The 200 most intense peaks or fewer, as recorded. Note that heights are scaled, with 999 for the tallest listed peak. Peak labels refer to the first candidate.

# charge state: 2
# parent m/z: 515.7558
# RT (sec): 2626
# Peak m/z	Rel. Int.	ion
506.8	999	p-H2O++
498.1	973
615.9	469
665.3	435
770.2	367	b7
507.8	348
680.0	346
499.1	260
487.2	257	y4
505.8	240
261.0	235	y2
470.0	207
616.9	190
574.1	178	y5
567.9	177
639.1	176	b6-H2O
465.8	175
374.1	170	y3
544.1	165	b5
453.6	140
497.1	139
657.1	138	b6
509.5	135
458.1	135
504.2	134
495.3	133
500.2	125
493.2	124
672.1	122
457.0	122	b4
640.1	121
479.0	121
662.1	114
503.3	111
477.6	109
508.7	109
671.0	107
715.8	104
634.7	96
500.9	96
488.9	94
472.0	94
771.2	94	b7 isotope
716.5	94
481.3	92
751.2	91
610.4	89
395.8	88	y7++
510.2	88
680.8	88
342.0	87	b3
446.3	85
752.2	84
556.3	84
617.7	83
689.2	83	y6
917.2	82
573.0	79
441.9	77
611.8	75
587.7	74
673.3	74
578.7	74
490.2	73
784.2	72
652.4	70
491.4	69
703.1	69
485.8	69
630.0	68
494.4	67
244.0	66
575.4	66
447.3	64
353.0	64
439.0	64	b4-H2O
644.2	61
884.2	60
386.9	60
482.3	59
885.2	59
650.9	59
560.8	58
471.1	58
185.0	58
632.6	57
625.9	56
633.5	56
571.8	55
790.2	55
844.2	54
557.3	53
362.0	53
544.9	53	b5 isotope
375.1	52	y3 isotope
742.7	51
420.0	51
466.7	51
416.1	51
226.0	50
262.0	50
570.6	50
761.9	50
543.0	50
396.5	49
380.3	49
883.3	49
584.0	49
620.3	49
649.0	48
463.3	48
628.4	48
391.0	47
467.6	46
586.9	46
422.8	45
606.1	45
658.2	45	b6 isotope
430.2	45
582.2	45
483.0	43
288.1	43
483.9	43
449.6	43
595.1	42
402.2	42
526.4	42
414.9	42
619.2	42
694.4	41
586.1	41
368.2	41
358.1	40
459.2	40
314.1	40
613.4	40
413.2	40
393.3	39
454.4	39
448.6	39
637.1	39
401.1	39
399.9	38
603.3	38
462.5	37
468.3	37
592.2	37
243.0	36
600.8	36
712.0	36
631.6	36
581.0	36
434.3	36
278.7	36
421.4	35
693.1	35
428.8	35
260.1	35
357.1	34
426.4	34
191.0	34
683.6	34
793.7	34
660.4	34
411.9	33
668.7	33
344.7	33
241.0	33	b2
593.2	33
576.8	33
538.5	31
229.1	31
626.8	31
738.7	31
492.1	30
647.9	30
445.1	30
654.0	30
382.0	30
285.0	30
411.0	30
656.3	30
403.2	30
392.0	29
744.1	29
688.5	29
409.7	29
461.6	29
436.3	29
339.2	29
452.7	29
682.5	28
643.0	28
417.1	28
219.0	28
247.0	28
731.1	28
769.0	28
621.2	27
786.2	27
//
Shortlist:
* (pyro)-QETDSLLNK - high
Chemical formula: C43H71N11O18
Precursor error: -0.8 ppm
Explained intensity: 20%
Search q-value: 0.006

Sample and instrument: The proteins underwent trypsin digestion. Fragmentation: CID. Fragment tolerance: 0.5 m/z.